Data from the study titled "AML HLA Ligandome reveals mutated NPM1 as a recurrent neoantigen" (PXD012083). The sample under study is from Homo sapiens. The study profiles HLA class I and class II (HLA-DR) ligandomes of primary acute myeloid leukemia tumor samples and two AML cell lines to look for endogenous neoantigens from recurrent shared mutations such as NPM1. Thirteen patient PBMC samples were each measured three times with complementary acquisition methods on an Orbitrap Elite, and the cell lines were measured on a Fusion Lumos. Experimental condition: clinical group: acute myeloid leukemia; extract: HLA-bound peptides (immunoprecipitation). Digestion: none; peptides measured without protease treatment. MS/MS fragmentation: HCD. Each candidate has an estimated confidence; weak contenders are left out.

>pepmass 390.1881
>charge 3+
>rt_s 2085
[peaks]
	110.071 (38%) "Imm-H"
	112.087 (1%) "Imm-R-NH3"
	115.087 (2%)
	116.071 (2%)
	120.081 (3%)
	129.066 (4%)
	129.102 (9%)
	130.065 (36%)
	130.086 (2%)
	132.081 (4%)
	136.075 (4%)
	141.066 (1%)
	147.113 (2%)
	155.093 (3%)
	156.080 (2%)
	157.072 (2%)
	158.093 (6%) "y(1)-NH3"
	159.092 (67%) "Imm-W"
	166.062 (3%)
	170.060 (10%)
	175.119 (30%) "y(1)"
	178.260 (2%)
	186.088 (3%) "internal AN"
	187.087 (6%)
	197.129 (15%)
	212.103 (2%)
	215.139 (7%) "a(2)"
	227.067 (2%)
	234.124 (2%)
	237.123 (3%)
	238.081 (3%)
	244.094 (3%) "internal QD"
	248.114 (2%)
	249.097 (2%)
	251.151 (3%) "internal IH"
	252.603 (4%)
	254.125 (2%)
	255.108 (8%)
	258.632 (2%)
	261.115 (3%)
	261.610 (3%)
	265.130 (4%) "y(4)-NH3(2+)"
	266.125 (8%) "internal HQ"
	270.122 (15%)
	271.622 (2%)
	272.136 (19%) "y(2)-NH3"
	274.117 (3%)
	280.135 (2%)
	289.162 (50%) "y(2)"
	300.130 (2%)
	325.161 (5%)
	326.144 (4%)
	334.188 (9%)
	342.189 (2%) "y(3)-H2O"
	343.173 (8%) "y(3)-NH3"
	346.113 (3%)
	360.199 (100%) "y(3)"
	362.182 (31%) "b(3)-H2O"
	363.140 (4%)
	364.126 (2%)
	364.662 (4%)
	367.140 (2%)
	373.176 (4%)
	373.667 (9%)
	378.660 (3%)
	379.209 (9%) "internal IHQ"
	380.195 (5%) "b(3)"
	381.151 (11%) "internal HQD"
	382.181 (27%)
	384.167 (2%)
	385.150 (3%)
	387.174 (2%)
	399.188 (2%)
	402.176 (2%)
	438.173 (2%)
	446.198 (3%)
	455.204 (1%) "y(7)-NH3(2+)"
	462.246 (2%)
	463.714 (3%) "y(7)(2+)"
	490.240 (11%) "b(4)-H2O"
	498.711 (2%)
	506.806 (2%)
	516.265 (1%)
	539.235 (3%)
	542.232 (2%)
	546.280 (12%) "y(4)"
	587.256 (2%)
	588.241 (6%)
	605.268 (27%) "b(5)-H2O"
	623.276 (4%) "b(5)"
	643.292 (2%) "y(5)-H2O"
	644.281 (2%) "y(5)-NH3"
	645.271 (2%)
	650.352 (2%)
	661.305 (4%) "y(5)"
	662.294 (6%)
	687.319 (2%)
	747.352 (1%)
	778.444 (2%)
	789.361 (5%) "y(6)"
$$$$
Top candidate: EIHQDWANR
Posterior probability: 99%
Chemical formula: C50H73N17O16; Calculated monoisotopic mass: 1167.5421 Da; Intensity explained: 62%; Backbone bonds with an ion: 7 of 8; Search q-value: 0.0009; Protein: Protein BRICK1 (BRK1, Q8WUW1); Protein positions: 11-19; Residues the ladder does not order: E1-I2